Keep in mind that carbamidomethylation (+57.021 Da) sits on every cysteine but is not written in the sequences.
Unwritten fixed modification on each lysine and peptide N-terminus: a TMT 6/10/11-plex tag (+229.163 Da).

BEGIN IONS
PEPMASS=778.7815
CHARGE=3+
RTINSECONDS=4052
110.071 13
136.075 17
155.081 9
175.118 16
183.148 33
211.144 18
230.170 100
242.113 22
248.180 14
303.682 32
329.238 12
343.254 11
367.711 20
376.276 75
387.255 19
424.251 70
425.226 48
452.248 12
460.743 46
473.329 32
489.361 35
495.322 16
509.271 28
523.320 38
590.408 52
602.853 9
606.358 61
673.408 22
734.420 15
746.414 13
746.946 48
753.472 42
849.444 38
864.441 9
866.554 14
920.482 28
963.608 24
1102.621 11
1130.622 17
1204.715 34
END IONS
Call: GHVT[-18.0106]QDAPIPGSPLYTIK 90%
Mods: dehydration on T4
Share of listed intensity explained: 83%
Residues whose order the peaks leave open: G1-H2, P10-S12
Ion assignments:
230.170  cleaved tag
376.276  y1
424.251  b2
606.358  b4
590.408  y3
425.226  b6²⁺
460.743  b7²⁺
753.472  y4
849.444  b6
523.320  b3
489.361  y2
1204.715  y9
183.148  PI-CO internal
303.682  b4²⁺
509.271  b8²⁺
920.482  b7
963.608  y6
242.113  PGS internal
367.711  b5²⁺
211.144  PI internal
1130.622  b9
136.075  imm. Y
495.322  a3
734.420  b5
866.554  y5
110.071  imm. H
452.248  PIPGS internal
1102.621  a9
155.081  PG internal

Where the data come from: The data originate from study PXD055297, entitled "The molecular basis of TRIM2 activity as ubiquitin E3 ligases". The study covers Homo sapiens and Mus musculus. The digesting enzyme was trypsin. Which fragmentation method? HCD.